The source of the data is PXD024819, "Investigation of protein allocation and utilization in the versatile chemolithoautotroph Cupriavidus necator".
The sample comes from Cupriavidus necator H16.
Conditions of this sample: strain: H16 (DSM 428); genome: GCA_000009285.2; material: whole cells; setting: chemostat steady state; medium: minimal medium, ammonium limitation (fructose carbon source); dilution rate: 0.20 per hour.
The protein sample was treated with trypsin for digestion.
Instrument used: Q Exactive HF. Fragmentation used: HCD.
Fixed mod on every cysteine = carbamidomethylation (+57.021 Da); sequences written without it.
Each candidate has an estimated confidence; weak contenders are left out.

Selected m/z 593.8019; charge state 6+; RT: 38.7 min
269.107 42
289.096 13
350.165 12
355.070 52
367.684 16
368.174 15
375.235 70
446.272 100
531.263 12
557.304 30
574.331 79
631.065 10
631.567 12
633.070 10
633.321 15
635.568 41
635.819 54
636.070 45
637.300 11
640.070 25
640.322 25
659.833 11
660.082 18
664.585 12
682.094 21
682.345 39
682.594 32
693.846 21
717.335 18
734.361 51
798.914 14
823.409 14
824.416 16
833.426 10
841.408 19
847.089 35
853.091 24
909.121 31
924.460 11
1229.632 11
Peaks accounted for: 375.235 [y3 +SIR], 446.272 [y4 +A], 574.331 [y5 +Q], 734.361 [y6 +C], 367.684 [y6++], 833.426 [y7 +V], 269.107 [b2 +HM], 368.174 [b3 +V], 823.409 [b8], 924.460 [b9 +T], 531.263 [b10++ +H], 637.300 [b12++ +PD], 693.846 [b13++ +I], 798.914 [b15++ +PI], 853.091 [b24+++], 909.121 [b26+++ +PA], 557.304 [y5-NH3], 717.335 [y6-NH3], 350.165 [b3-H2O], 289.096 [int CQ]
What it could be:
1. HMVLAAAETHPDIPIVLHQDHGSSPAVCQASIR (90%)
Mods: only the fixed ones; Precursor error: +0.3 ppm; Matched intensity: 54%; Bond coverage: 14 of 32; Protein: Fructose-bisphosphate aldolase, plasmid (cbbAP, Q59101); Location: 64-96; Observed mass: 3556.768 Da; Residues the ladder does not order: H1-M2, L4-E8, P11-D12, P14-I15, V16-S24, P25-A26, S31-R33